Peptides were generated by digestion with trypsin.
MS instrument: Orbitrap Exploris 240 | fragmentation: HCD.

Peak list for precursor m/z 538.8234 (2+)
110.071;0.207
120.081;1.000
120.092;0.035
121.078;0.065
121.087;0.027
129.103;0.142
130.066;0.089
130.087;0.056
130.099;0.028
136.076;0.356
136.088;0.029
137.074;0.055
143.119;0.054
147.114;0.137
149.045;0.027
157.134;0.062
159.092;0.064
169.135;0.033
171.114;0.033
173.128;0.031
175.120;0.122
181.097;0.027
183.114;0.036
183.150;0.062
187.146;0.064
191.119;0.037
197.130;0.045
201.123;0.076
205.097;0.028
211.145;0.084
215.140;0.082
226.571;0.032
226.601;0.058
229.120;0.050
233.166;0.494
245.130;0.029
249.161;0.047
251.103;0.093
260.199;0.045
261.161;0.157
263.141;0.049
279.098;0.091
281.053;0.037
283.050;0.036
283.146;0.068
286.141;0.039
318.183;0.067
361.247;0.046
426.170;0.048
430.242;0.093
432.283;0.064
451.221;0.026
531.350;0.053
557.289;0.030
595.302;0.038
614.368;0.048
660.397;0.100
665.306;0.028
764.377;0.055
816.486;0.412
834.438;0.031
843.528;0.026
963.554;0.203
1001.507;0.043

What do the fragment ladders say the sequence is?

Taking the precursor at m/z 538.8234 with its charge of 2+, we get a neutral mass of 1075.632 Da.

Reading the y ions from the C-terminus, with water plus a proton (19.018) as the start:
y1 147.114: +128.096 = K
y2 260.199: +113.085 = L/I
y3 361.247: +101.048 = T
y4 432.283: +71.036 = A
y5 531.350: +99.067 = V
y6 660.397: +129.047 = E
y(n) 816.486: +156.089 = possibly R, or G + V
y(n) 963.554: +147.068 = F
Last y -> MH+ (whole peptide): 113.09 = L/I

b series, N-terminal residue first, counted from a proton (1.007):
b2 261.161: +260.154 = possibly F + L/I
b3 318.183: +57.022 = G

Between the cleavages of b 318.183 and y 660.397, by the precursor mass: 99.07 = V

The peptide that matches is IFGVEVATLK, with a calculated mass of 1075.628 Da. The masses do not tell L from I, so that choice is not read from the ladders.

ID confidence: secure
Peak labels: 120.081 = imm. F | 129.103 = y1-H2O+ | 130.087 = y1-NH3+ | 143.119 = int. VA-CO | 147.114 = y1+ | 171.114 = int. VA | 187.146 = int. TL-CO | 197.130 = int. TL-H2O | 201.123 = int. VE-CO | 205.097 = int. FG | 215.140 = int. TL | 229.120 = int. VE | 233.166 = a2+ | 260.199 = y2+ | 261.161 = b2+ | 286.141 = int. GVE | 318.183 = b3+ | 361.247 = y3+ | 432.283 = y4+ | 531.350 = y5+ | 660.397 = y6+ | 816.486 = y8+ | 963.554 = y9+